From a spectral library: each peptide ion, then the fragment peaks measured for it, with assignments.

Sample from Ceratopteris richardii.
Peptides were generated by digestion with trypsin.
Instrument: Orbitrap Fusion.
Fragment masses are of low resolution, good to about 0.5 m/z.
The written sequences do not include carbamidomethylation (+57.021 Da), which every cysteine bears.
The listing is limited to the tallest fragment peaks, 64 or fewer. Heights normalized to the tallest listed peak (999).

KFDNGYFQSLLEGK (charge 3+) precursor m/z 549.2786
mass=705.64, height=999
mass=722.38, height=771
mass=599.48, height=524
mass=649.07, height=522
mass=723.34, height=390
mass=706.41, height=378
mass=539.98, height=348
mass=609.33, height=301
mass=537.86, height=262
mass=347.17, height=251
mass=375.16, height=222
mass=600.53, height=214
mass=892.47, height=209
mass=395.19, height=187
mass=646.39, height=182 = y(6)
mass=446.35, height=178 = y(4)
mass=348.17, height=166
mass=725.28, height=161 = b(6)
mass=531.40, height=155
mass=488.26, height=151 = b(4)-NH3
mass=649.90, height=149
mass=461.48, height=148 = y(8)++
mass=535.83, height=122
mass=724.34, height=117
mass=893.46, height=117
mass=610.36, height=112
mass=500.92, height=109 = b(8)++
mass=447.24, height=108
mass=506.49, height=104
mass=470.93, height=103
mass=540.81, height=102
mass=376.12, height=101
mass=207.15, height=100
mass=494.27, height=99
mass=536.91, height=96
mass=591.96, height=95 = b(10)-H2O++
mass=452.58, height=94
mass=721.68, height=94
mass=647.25, height=91 = y(6) iso1
mass=489.28, height=87
mass=559.36, height=84 = y(5)
mass=601.32, height=82
mass=436.92, height=82 = b(7)++
mass=235.07, height=82
mass=262.17, height=81
mass=702.36, height=78
mass=338.26, height=75
mass=703.33, height=75
mass=713.15, height=71
mass=657.37, height=68 = b(11)++
mass=526.49, height=66
mass=349.23, height=65
mass=460.29, height=64
mass=774.34, height=62 = y(7)
mass=484.96, height=61
mass=759.35, height=60 = y(13)++
mass=872.41, height=57 = b(7)
mass=726.24, height=56 = b(6) iso1
mass=836.46, height=55
mass=492.94, height=54
mass=707.46, height=54
mass=492.06, height=52
mass=543.05, height=51 = y(9)++
mass=586.84, height=49
How sure: 0.99

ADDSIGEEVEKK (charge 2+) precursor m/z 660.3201
mass=818.40, height=999 = y(7)
mass=567.38, height=793 = y(10)++
mass=819.35, height=380 = y(7) iso1
mass=509.89, height=345 = y(9)++
mass=651.41, height=256 = parent-H2O++
mass=931.45, height=181 = y(8)
mass=632.36, height=125 = y(5)
mass=1045.40, height=115 = b(10)
mass=275.27, height=108 = y(2)
mass=389.13, height=104 = b(4)
mass=371.11, height=103 = b(4)-H2O
mass=761.36, height=91 = y(6)
mass=932.46, height=89 = y(8) iso1
mass=503.25, height=86 = y(4)
mass=620.88, height=81
mass=1018.51, height=80 = y(9)
mass=474.23, height=76 = a(5)
mass=484.19, height=76 = b(5)-H2O
mass=642.42, height=75
mass=800.33, height=75 = y(7)-H2O
mass=558.54, height=68
mass=456.19, height=63
mass=502.17, height=57 = b(5)
mass=1133.52, height=54 = y(10)
mass=302.10, height=54 = b(3)
mass=1046.33, height=53 = b(10) iso1
mass=624.68, height=51
mass=625.32, height=50
mass=916.36, height=43 = b(9)
mass=404.26, height=42 = y(3)
mass=1027.34, height=42 = b(10)-H2O
mass=817.31, height=40 = b(8)
mass=466.24, height=39 = y(8)++
mass=568.24, height=37
mass=298.12, height=35
mass=633.41, height=35 = y(5) iso1
mass=1191.44, height=35
mass=457.18, height=33
mass=1019.58, height=32 = y(9) iso1
mass=1173.48, height=32 = b(11)
mass=353.23, height=29
mass=386.17, height=28 = y(3)-H2O
mass=762.33, height=28 = y(6) iso1
mass=614.35, height=27 = y(5)-H2O
mass=300.06, height=27
mass=688.27, height=27 = b(7)
mass=898.29, height=26 = b(9)-H2O
mass=544.22, height=24
mass=820.26, height=24
mass=801.31, height=23
mass=1028.27, height=22 = b(10)-H2O iso1
mass=799.33, height=21 = b(8)-H2O
mass=615.45, height=21
mass=743.42, height=20 = y(6)-H2O
mass=859.39, height=20
mass=1192.51, height=19
mass=257.19, height=19 = y(2)-H2O
mass=1134.49, height=18 = y(10) iso1
mass=485.23, height=18
mass=1174.50, height=18 = b(11) iso1
mass=917.38, height=18 = b(9) iso1
mass=369.21, height=18
mass=413.23, height=17
mass=372.12, height=16 = b(4)-H2O iso1
How sure: 0.99

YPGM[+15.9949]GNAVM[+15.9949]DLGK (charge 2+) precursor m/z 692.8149
mass=660.81, height=999
mass=661.67, height=413
mass=675.89, height=306
mass=683.81, height=302 = parent-H2O++
mass=675.00, height=301
mass=611.21, height=257 = y(12)++
mass=578.93, height=184 = y(5)
mass=652.14, height=165
mass=684.59, height=146
mass=579.82, height=97
mass=1124.22, height=96 = y(11)
mass=1068.01, height=95 = b(10)
mass=859.56, height=89
mass=629.29, height=81
mass=920.24, height=80 = y(9)
mass=666.91, height=77
mass=612.22, height=77
mass=673.55, height=75
mass=677.40, height=74
mass=680.36, height=72
mass=530.53, height=70
mass=781.17, height=70
mass=678.37, height=66
mass=1181.21, height=63 = b(11)
mass=665.99, height=62
mass=1069.26, height=56
mass=547.06, height=54
mass=599.84, height=52
mass=805.86, height=52
mass=479.42, height=51
mass=682.84, height=50
mass=670.75, height=49
mass=608.04, height=48
mass=979.31, height=48
mass=562.60, height=47
mass=798.91, height=47
mass=636.69, height=46
mass=671.77, height=46
mass=623.70, height=46
mass=824.38, height=45
mass=664.83, height=44
mass=653.10, height=44
mass=891.14, height=43
mass=635.93, height=43 = b(6)
mass=534.21, height=43
mass=317.15, height=42 = y(3)
mass=651.03, height=42
mass=577.35, height=42
mass=1125.18, height=41 = y(11) iso1
mass=646.96, height=40
mass=755.69, height=39
mass=657.12, height=39
mass=751.71, height=39
mass=921.45, height=38
mass=626.21, height=37
mass=1150.95, height=36
mass=925.16, height=36
mass=654.90, height=36
mass=650.16, height=35
mass=603.36, height=35
mass=679.03, height=35
mass=572.20, height=35
mass=749.20, height=34 = y(7)
mass=843.77, height=34
How sure: 0.99

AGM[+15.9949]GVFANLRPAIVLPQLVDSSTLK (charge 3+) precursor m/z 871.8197
mass=1087.55, height=999 = y(10)
mass=764.09, height=815 = b(15)++
mass=1091.86, height=650 = y(20)++
mass=1088.60, height=612 = y(10) iso1
mass=707.56, height=566 = b(14)++
mass=544.41, height=301 = y(10)++
mass=1169.97, height=286 = y(22)++
mass=1092.73, height=277
mass=772.51, height=272
mass=793.25, height=258
mass=1018.35, height=237 = y(19)++
mass=1057.16, height=220
mass=957.45, height=218
mass=788.84, height=199
mass=1028.56, height=189
mass=988.22, height=189
mass=767.29, height=184
mass=860.18, height=179
mass=749.65, height=172
mass=982.78, height=172 = y(18)++ or b(19)++
mass=765.05, height=170
mass=1029.68, height=167
mass=862.59, height=163 = y(8)
mass=1033.42, height=162 = b(10)
mass=1089.65, height=156
mass=1058.19, height=149
mass=714.61, height=148
mass=861.12, height=144
mass=1526.80, height=144 = b(15)
mass=1074.50, height=138
mass=853.86, height=137
mass=1527.84, height=137 = b(15) iso1
mass=933.27, height=135 = b(18)++
mass=789.99, height=134
mass=755.50, height=133
mass=790.99, height=131
mass=1027.56, height=131
mass=857.54, height=128
mass=1237.62, height=126
mass=657.74, height=124 = b(13)++
mass=1170.99, height=122
mass=1202.93, height=121
mass=1200.69, height=120 = y(11)
mass=855.16, height=118
mass=1201.56, height=115
mass=1044.86, height=114
mass=1051.15, height=112
mass=650.41, height=112
mass=886.38, height=111
mass=715.46, height=107
mass=835.18, height=107
mass=601.46, height=102 = b(12)++
mass=851.26, height=101
mass=925.78, height=99 = y(17)++
mass=786.55, height=98
mass=885.41, height=96
mass=658.39, height=94
mass=856.41, height=92
mass=1127.68, height=92
mass=1146.71, height=91
mass=785.38, height=89
mass=773.53, height=89
mass=1141.32, height=88 = y(21)++
mass=965.30, height=85
How sure: 0.99